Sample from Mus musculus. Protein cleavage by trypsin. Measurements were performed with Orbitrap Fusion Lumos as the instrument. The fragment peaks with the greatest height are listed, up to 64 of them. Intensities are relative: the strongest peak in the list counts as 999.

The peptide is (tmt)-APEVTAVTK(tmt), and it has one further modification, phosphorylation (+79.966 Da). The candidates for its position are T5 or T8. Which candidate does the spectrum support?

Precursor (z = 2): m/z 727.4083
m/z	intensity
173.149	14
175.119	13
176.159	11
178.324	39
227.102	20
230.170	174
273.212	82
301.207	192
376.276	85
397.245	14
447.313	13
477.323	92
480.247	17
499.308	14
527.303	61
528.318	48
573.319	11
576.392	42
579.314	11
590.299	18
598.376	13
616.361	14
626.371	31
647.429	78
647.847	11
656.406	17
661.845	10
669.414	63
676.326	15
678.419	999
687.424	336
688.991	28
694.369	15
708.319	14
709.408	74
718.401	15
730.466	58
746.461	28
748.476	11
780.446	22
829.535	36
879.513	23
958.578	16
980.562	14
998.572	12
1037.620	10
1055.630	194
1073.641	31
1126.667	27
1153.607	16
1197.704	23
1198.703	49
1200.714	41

T5 fits y2 at 477.323, y3 at 576.392 and y4 at 647.429; the alternative, T8, fails to. It sits on T5: (tmt)-APEVT(ph)AVTK(tmt).

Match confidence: almost certain, 99%
Matched peaks: {"376.28": "y1", "477.32": "y2", "576.39": "y3", "647.43": "y4", "1153.61": "y8", "301.21": "b1", "527.30": "b3", "626.37": "b4", "730.47": "y5-98", "829.54": "y6-98", "958.58": "y7-98", "1055.63": "y8-98", "528.32": "y8-98^2+", "709.41": "b5-98", "780.45": "b6-98", "879.51": "b7-98", "980.56": "b8-98", "273.21": "a1", "499.31": "a3", "598.38": "a4", "678.42": "parent-98^2+", "718.40": "parent-18^2+", "227.10": "int(PE)", "230.17": "whole tag"}